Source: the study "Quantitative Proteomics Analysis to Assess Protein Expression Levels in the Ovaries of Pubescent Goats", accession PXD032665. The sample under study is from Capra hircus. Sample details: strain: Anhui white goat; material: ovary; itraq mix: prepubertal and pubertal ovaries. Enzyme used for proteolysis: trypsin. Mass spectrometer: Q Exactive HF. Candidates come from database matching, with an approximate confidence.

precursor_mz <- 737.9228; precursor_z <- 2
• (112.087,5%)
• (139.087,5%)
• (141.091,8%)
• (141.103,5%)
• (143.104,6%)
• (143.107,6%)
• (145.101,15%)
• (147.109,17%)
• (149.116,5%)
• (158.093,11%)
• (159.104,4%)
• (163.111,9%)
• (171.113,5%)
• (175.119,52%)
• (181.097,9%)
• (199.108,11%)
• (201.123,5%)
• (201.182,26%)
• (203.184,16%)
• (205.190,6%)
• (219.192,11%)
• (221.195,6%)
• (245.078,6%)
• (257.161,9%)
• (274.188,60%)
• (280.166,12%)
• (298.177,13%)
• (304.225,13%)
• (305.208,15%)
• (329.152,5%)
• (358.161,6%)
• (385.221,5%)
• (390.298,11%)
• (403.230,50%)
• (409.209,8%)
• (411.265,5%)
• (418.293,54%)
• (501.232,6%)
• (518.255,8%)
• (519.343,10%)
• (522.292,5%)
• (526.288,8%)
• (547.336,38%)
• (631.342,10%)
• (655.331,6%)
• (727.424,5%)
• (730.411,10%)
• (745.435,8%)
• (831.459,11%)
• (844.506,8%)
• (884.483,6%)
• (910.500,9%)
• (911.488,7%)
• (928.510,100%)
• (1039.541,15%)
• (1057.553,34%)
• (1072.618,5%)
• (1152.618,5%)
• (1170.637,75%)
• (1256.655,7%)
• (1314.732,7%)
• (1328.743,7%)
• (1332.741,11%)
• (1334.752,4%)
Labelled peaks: 175.119 = y1, 274.188 = y2, 403.230 = y3, 518.255 = y4, 631.342 = y5, 730.411 = y6, 831.459 = y7, 928.510 = y8, 1057.553 = y9, 418.293 = b1, 547.336 = b2, 745.435 = b4, 844.506 = b5, 1072.618 = b7, 158.093 = y1-NH3, 257.161 = y2-NH3, 385.221 = y3-H2O, 501.232 = y4-NH3, 910.500 = y8-H2O, 911.488 = y8-NH3, 1039.541 = y9-H2O, 727.424 = b4-H2O, 390.298 = a1, 519.343 = a2, 171.113 = int PT-CO, 181.097 = int PT-H2O, 199.108 = int PT, 201.123 = int TV, 245.078 = int DE, 280.166 = int PTV-H2O, 298.177 = int PTV, 358.161 = int IDE, 526.288 = int PTVID, 655.331 = int PTVIDE, 112.087 = immonium R-NH3
Best match: (+304.21)-LEPTVIDEVR, 99%
PTMs: an iTRAQ 8-plex tag on the N-terminus
Chemical formula: C58[13C]7H111N16[15N]O21
Mass error: -2.4 ppm
Matched intensity: 66%
Backbone bonds with an ion: 9 of 9
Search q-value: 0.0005
Precursor neutral mass: 1473.831 Da
Termini: one end was not made by the enzyme
Order not shown by the fragments: none